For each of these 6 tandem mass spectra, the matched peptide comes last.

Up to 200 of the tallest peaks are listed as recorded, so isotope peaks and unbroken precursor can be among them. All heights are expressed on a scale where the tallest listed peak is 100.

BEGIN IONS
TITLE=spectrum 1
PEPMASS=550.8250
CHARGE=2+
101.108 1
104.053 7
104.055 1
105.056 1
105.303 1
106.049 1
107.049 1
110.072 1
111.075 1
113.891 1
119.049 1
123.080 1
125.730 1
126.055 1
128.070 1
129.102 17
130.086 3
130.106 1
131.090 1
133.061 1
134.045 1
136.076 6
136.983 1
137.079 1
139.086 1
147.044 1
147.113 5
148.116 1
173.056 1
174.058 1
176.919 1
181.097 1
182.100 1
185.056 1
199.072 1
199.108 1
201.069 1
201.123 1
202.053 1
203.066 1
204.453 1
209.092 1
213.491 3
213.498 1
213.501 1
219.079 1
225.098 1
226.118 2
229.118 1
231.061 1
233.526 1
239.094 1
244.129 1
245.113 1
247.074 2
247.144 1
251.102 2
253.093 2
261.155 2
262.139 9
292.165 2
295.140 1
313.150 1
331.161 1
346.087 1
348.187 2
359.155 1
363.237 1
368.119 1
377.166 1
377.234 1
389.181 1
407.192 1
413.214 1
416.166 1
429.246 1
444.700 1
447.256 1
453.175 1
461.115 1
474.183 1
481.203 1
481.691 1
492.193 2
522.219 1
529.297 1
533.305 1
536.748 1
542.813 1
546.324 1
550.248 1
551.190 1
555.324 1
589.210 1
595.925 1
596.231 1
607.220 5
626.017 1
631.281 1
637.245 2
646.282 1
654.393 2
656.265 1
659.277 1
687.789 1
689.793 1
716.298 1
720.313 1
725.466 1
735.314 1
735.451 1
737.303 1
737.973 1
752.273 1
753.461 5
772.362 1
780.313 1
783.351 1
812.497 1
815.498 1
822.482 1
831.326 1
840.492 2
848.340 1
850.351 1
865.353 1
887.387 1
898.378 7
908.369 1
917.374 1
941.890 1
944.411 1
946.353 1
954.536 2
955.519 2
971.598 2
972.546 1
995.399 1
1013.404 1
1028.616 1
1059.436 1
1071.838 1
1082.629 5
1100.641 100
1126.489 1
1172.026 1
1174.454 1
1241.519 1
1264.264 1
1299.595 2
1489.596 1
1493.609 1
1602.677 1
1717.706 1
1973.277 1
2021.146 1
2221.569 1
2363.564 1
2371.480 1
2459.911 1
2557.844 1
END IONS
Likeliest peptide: ERVGIVVSNK, probability 90%
PTMs: none; Share of listed intensity explained: 61%; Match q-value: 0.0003; Taxon: Synechocystis sp.
Explained peaks: 101.108: imm K, 129.102: y1-H2O, 130.086: y1-NH3, 130.106: y1-H2O 13C, 131.090: y1-NH3 13C, 147.113: y1, 148.116: y1 13C, 244.129: y2-NH3, 261.155: y2, 331.161: y3-NH3, 348.187: y3, 377.234: b7^2, 429.246: y4-H2O, 447.256: y4, 529.297: y5-NH3, 546.324: y5, 555.324: b5, 654.393: b6, 725.466: a7, 735.451: b7-H2O, 753.461: b7, 812.497: a8, 815.498: y8, 822.482: b8-H2O, 840.492: b8, 954.536: b9, 971.598: y9, 1100.641: prec

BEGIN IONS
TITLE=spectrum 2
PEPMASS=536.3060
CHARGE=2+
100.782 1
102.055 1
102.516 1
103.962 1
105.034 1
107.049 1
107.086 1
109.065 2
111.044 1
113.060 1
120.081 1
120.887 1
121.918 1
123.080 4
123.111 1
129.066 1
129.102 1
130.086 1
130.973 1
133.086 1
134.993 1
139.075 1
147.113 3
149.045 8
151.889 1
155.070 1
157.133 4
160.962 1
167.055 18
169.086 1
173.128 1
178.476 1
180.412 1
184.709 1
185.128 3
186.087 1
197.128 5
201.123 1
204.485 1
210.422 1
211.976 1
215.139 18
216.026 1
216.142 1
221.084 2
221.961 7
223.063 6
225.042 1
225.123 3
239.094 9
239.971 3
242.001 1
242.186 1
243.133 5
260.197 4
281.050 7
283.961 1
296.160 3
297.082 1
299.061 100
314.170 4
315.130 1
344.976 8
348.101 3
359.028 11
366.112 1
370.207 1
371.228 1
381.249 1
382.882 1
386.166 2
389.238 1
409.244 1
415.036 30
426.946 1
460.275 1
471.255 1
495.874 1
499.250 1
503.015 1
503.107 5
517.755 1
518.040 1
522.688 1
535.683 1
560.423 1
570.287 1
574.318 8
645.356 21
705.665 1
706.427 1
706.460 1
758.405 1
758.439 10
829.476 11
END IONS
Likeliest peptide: ELALANAELK, probability 99%
PTMs: none; Share of listed intensity explained: 28%; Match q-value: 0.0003; Taxon: Synechocystis sp.
Explained peaks: 102.055: a1, 129.102: y1-H2O, 130.086: y1-NH3, 147.113: y1, 215.139: a2, 216.142: a2 13C, 225.123: b2-H2O, 242.186: y2-H2O, 243.133: b2, 260.197: y2, 296.160: b3-H2O, 314.170: b3, 315.130: int(NAE), 370.207: int(ALAN), 371.228: y3-H2O, 386.166: int(ANAE), 389.238: y3, 409.244: b4-H2O, 460.275: y4, 574.318: y5, 645.356: y6, 758.439: y7, 829.476: y8

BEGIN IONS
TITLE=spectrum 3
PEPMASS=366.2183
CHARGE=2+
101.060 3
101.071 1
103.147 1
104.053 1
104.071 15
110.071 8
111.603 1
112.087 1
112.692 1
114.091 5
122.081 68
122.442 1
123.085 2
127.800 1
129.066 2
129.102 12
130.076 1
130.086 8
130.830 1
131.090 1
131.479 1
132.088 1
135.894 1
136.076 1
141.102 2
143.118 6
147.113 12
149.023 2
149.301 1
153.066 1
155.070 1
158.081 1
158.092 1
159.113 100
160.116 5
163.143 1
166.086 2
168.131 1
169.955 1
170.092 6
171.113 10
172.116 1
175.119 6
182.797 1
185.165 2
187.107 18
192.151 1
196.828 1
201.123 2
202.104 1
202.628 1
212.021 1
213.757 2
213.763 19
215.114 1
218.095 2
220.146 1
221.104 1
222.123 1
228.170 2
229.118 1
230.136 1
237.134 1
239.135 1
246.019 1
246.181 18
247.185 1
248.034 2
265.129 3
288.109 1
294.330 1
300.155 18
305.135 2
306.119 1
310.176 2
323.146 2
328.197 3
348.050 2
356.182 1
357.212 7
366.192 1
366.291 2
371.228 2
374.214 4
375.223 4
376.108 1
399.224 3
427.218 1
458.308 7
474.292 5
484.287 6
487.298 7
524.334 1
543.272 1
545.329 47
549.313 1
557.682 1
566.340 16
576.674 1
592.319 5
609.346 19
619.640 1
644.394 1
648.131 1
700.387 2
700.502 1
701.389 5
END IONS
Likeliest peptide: SVAVEVK, probability 98%
PTMs: none; Share of listed intensity explained: 50%; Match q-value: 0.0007; Taxon: Synechocystis sp.
Explained peaks: 129.102: y1-H2O, 130.086: y1-NH3, 131.090: y1-NH3 13C, 143.118: int(VA-CO), 147.113: y1, 159.113: a2, 160.116: a2 13C, 171.113: int(VA), 172.116: int(VA) 13C, 187.107: b2, 201.123: int(VE-CO), 228.170: y2-H2O, 229.118: int(VE), 246.181: y2, 247.185: y2 13C, 300.155: int(AVE), 357.212: b4, 375.223: y3, 399.224: int(VAVE), 474.292: y4, 545.329: y5, 644.394: y6

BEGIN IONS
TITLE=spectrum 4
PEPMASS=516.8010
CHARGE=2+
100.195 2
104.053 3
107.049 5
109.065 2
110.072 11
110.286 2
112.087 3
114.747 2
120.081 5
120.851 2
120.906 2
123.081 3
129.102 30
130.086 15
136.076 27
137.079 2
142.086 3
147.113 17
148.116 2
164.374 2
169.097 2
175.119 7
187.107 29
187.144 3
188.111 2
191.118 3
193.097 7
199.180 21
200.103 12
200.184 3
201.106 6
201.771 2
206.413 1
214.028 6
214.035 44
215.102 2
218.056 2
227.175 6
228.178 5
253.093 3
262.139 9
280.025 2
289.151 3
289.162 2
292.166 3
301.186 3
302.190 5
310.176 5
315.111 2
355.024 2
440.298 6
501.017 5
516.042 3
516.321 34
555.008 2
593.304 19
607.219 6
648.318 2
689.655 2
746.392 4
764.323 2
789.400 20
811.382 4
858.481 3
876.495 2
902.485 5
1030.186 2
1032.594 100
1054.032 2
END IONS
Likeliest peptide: LLGRPTYGR, probability 85%
PTMs: none; Share of listed intensity explained: 40%; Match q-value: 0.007; Taxon: Synechocystis sp.
Explained peaks: 112.087: imm R-NH3, 136.076: imm Y, 137.079: imm Y 13C, 175.119: y1, 199.180: a2, 200.184: a2 13C, 227.175: b2, 440.298: b4, 593.304: y5, 789.400: y7-NH3, 858.481: b8, 902.485: y8-NH3, 1032.594: prec

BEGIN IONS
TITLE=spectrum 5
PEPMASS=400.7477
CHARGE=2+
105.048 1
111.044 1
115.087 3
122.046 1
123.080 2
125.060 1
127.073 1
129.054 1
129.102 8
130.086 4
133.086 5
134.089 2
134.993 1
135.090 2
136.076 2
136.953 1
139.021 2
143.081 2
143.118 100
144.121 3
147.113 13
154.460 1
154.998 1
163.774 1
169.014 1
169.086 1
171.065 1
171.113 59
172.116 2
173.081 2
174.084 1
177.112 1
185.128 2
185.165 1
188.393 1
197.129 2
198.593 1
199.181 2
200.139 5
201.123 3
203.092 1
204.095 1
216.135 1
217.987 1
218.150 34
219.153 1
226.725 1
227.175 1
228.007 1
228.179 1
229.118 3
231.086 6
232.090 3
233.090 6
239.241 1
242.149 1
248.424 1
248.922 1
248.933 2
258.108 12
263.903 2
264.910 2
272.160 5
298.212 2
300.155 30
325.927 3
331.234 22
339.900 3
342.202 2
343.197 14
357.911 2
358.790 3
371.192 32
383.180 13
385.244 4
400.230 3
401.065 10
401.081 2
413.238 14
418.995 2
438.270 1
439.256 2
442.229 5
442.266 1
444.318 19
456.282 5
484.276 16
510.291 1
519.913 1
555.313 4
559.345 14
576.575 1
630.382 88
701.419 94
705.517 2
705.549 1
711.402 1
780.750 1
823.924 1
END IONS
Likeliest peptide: VAADIIAK, probability 99%
PTMs: none; Share of listed intensity explained: 78%; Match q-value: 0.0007; Taxon: Synechocystis sp.
Explained peaks: 115.087: int(AA-CO), 129.102: y1-H2O, 130.086: y1-NH3, 143.081: int(AA), 143.118: a2, 144.121: a2 13C, 147.113: y1, 171.113: b2, 172.116: b2 13C, 185.128: int(IA), 199.181: int(II-CO), 200.139: y2-H2O, 201.123: y2-NH3, 218.150: y2, 219.153: y2 13C, 227.175: int(II), 229.118: int(DI), 242.149: b3, 258.108: int(AAD), 298.212: int(IIA), 300.155: int(ADI), 331.234: y3, 342.202: int(DII), 371.192: int(AADI), 413.238: int(ADII), 444.318: y4, 559.345: y5, 630.382: y6, 701.419: y7

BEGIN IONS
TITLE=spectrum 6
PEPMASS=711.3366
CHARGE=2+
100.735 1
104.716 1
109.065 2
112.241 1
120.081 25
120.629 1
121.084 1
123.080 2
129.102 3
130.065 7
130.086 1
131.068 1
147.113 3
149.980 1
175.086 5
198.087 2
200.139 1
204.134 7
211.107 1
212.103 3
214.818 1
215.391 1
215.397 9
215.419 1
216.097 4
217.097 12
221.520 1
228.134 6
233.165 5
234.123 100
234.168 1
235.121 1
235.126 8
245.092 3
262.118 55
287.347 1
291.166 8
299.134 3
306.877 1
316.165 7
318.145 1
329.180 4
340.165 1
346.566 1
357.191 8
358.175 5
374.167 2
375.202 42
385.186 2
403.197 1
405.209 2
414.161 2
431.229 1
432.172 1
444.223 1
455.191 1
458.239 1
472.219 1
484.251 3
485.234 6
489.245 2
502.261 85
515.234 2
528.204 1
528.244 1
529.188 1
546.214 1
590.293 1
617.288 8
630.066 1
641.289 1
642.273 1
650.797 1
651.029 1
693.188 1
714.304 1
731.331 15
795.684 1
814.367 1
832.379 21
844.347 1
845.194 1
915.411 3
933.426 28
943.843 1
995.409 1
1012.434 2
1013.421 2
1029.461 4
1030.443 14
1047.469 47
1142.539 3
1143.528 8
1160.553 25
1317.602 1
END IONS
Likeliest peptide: NFLNTTNDPNSGK, probability 99%
PTMs: none; Share of listed intensity explained: 87%; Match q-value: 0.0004; Taxon: Synechocystis sp.
Explained peaks: 120.081: imm F, 121.084: imm F 13C, 129.102: y1-H2O, 130.086: y1-NH3, 147.113: y1, 198.087: int(NT-H2O), 200.139: int(LN-CO), 204.134: y2, 212.103: int(PN), 216.097: int(NT), 228.134: int(LN), 234.123: a2, 235.126: a2 13C, 245.092: b2-NH3, 262.118: b2, 291.166: y3, 299.134: int(PNS), 329.180: int(LNT), 357.191: b3-H2O, 358.175: b3-NH3, 375.202: b3, 405.209: y4, 414.161: int(DPNS), 432.172: int(TTND), 472.219: b4-NH3, 484.251: y5-H2O, 485.234: y5-NH3, 489.245: b4, 502.261: y5, 515.234: y10-H2O^2, 590.293: b5, 617.288: y6, 714.304: y7-NH3, 731.331: y7, 814.367: y8-H2O, 832.379: y8, 915.411: y9-H2O, 933.426: y9, 1029.461: y10-H2O, 1030.443: y10-NH3, 1047.469: y10, 1142.539: y11-H2O, 1143.528: y11-NH3, 1160.553: y11

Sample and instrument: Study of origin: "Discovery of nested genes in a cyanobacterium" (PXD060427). The biological source of the sample is Synechocystis sp. PCC 6803. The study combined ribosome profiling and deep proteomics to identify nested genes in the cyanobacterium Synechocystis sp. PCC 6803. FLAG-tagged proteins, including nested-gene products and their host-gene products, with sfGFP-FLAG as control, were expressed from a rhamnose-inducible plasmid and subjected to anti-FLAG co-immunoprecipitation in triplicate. High-density culture, rhamnose induction 24 h, bead lysis, DDM solubilisation, anti-FLAG M2 co-IP, FLAG peptide elution; Lys-C/trypsin digestion, StageTip cleanup; EASY-nLC 1200 C18 36 min gradient, Q Exactive HF DDA top7 HCD. Digestion: trypsin. For these measurements the instrument was Q Exactive HF. These are deconvoluted peaks, so an ion of higher charge, the precursor included, can appear at its 1+ m/z.